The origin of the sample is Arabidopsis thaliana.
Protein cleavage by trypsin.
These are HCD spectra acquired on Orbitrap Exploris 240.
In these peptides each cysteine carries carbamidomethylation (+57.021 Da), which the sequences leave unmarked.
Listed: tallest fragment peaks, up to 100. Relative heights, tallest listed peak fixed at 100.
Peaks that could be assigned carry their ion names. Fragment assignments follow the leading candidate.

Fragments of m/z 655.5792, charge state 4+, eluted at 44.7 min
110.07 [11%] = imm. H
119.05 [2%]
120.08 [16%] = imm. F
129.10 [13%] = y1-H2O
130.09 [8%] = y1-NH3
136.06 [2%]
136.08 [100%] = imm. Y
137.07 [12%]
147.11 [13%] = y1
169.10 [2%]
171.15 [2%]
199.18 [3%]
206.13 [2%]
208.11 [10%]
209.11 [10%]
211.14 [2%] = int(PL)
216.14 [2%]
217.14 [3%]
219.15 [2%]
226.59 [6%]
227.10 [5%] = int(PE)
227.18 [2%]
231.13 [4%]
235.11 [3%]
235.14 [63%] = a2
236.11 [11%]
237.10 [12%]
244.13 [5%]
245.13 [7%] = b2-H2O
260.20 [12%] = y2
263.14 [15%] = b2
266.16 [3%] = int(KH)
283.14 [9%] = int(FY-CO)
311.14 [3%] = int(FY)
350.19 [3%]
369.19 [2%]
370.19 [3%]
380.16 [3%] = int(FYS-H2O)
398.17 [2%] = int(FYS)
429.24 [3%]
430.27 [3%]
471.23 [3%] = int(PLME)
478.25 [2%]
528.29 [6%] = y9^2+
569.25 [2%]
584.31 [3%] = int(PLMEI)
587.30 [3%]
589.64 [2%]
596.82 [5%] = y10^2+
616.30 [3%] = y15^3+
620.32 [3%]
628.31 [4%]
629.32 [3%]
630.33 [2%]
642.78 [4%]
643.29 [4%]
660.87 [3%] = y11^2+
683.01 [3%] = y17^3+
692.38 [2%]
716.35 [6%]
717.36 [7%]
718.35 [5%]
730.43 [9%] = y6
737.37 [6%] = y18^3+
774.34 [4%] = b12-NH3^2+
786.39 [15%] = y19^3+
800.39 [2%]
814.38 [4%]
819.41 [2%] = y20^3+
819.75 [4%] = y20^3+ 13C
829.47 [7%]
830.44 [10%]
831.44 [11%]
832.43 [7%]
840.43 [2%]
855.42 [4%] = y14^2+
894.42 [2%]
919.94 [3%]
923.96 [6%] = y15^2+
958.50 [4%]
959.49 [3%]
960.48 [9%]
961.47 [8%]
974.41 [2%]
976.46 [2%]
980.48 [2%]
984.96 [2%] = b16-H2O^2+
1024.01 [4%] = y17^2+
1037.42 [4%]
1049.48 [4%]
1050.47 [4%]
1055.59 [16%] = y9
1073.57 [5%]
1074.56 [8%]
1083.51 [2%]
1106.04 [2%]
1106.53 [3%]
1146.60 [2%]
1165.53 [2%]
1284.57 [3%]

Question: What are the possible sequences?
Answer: YVFYSIHNCDKHPEVPLMEIK [firm]

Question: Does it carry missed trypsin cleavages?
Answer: The number of missed sites is 1: after K11.

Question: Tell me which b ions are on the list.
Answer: b2.